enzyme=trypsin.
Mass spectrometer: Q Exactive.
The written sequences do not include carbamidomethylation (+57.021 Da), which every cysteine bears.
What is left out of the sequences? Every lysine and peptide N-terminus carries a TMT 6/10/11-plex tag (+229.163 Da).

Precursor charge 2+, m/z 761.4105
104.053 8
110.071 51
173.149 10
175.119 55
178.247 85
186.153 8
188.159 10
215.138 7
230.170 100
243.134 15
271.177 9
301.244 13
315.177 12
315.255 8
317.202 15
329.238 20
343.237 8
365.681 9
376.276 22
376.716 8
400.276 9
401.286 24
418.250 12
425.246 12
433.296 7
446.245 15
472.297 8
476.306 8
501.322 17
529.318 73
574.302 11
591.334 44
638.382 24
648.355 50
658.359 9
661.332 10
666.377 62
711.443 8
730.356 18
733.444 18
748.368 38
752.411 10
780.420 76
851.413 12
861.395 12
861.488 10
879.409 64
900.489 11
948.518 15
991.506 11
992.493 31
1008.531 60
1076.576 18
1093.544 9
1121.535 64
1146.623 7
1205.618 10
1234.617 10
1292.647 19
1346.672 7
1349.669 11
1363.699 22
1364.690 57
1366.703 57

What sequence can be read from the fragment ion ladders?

Precursor neutral mass is 1520.806 Da (m/z 761.4105, charge state 2+).

Stepping through the y ions from the C-terminus, beginning from water plus a proton (19.018):
y1 175.119: +156.101 = R
y3 401.286: +226.167 = maybe L/I + L/I
y? 861.488: +460.202 = a stretch that the mass alone does not identify
y? 948.518: +87.030 = S
y? 1076.576: +128.058 = Q
y? 1205.618: +129.042 = E
The gap from the last y ion to the whole peptide (MH+) is 316.20, which corresponds to S with the terminal +229.16

In the b series, reading runs from the N-terminus and begins at a proton (1.007):
b1 317.202: +316.195 = S with the terminal +229.16
b2 446.245: +129.043 = E
b3 574.302: +128.057 = Q
b4 661.332: +87.030 = S
b5 748.368: +87.036 = S
b6 879.409: +131.041 = M
b7 992.493: +113.084 = L/I
b8 1121.535: +129.042 = E
b9 1234.617: +113.082 = L/I
Last b -> MH+ - H2O (whole peptide): 269.19 = possibly L/I + R

Across the two ladders, b 1234.617 to the complement of y 175.119: 113.08 = L/I

Assigned peptide SEQSSMLELLR, theoretical mass 1520.807 Da. The mass differences alone cannot distinguish L from I.

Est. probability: 0.99
What each peak is: 104.053 [imm M] | 175.119 [y1] | 230.170 [intact tag] | 271.177 [y2-NH3] | 317.202 [b1] | 401.286 [y3] | 418.250 [a2] | 446.245 [b2] | 574.302 [b3] | 661.332 [b4] | 730.356 [b5-H2O] | 748.368 [b5] | 752.411 [precursor-H2O^2] | 851.413 [a6] | 861.395 [b6-H2O] | 861.488 [y7] | 879.409 [b6] | 948.518 [y8] | 992.493 [b7] | 1076.576 [y9] | 1093.544 [a8] | 1121.535 [b8] | 1205.618 [y10] | 1234.617 [b9]